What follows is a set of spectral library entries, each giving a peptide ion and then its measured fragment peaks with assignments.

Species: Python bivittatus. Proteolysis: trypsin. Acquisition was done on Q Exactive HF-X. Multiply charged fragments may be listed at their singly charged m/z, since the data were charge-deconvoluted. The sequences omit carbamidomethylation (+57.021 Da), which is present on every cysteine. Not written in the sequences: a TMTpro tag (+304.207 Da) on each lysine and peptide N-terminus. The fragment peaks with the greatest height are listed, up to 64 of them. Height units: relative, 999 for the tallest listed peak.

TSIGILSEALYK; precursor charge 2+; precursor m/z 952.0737
110.072 [54]
120.081 [40]
136.076 [47] immonium Y
175.119 [29]
212.103 [26]
230.060 [19]
230.114 [77]
230.170 [143]
232.177 [21]
233.180 [69]
248.070 [19]
305.215 [128] whole tag
323.225 [48]
343.143 [27]
362.236 [25]
378.267 [22] a1
388.288 [49]
406.263 [141] b1
418.299 [19]
451.320 [329] y1
475.284 [24] b2-H2O
493.294 [138] b2
578.384 [73] a3
588.368 [35] b3-H2O
606.379 [133] b3
614.384 [226] y2
618.379 [28]
663.400 [182] b4
675.399 [18]
727.468 [121] y3
731.461 [23]
748.490 [70] a5
776.484 [250] b5
788.485 [23]
798.505 [133] y4
828.527 [16]
830.530 [18]
889.569 [174] b6
901.569 [52]
927.547 [50] y5
964.434 [57]
976.602 [56] b7
1014.580 [172] y6
1087.631 [51] b8-H2O
1105.642 [121] b8
1127.665 [135] y7
1176.681 [182] b9
1240.745 [30] y8
1289.765 [156] b10
1297.771 [128] y9
1452.828 [75] b11
1455.845 [18]
1497.890 [55] y11
1598.939 [28]
1670.971 [23]
1673.981 [32]
1697.972 [19]
1724.991 [19]
1729.003 [46]
1742.004 [257]
1747.020 [485]
1826.026 [25]
1885.128 [58]
1903.141 [999] prec
P(correct): 0.99